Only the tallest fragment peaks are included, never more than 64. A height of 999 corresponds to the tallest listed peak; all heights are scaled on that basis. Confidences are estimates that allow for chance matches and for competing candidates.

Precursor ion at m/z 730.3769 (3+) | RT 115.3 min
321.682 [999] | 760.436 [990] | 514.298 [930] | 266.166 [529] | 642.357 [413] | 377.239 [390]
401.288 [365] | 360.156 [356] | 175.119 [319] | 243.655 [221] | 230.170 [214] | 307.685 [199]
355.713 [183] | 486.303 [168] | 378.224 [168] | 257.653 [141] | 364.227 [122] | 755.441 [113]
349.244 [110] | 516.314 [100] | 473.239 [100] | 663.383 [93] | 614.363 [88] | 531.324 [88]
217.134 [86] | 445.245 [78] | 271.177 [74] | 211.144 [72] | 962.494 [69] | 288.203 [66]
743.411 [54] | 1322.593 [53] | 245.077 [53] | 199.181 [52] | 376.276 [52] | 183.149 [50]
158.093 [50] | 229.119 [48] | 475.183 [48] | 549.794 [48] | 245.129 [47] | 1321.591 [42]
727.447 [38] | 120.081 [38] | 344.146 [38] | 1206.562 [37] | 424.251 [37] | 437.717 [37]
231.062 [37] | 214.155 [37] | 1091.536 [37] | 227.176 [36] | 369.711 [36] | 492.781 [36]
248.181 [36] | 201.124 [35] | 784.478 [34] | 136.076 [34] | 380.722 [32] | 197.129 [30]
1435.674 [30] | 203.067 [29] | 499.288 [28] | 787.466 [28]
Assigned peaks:
y1	175.12
y2	288.20
y3	401.29
y4	516.31
y5	663.38
y6	760.44
y6 2+	380.72
y8	962.49
y9	1091.54
y10	1206.56
y11	1321.59
b1	377.24
b2	514.30
b2 2+	257.65
b3	642.36
b3 2+	321.68
b4	755.44
b4 2+	378.22
b7 2+	549.79
y1-NH3	158.09
y2-NH3	271.18
y4-NH3	499.29
y6-NH3	743.41
y8-NH3 2+	473.24
b4-NH3 2+	369.71
a1	349.24
a2	486.30
a3	614.36
a4	727.45
internal LL-CO	199.18
internal LD-CO	201.12
internal SD	203.07
internal PF-CO	217.13
internal LL	227.18
internal LD	229.12
internal DD	231.06
internal DE	245.08
internal PF	245.13
internal LDD	344.15
internal DPF	360.16
internal DPFD	475.18
immonium F	120.08
intact tag	230.17
y11 13C	1322.59
Potential peptides:
#1 [TMT6plex]-FHQLLDDESDPFDILR - 0.99
Modifications: a TMT 6/10/11-plex tag on the N-terminus
Elemental formula: C96[13C]4H150N23[15N]O31
Theoretical neutral mass: 2188.1003 Da
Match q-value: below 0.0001
Protein: Intracellular hyaluronan-binding protein 4 (Habp4, Q9JKS5)
Precursor neutral mass: 2188.109 Da

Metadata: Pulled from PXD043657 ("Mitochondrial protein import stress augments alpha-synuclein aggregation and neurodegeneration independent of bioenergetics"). Material from Mus musculus was analysed. Sample conditions: material: spinal cord, Triton X-100 insoluble fraction; extract: 0.5% Triton X-100 insoluble fraction. For digestion, trypsin was used. Mass spectrometer: Orbitrap Fusion Lumos.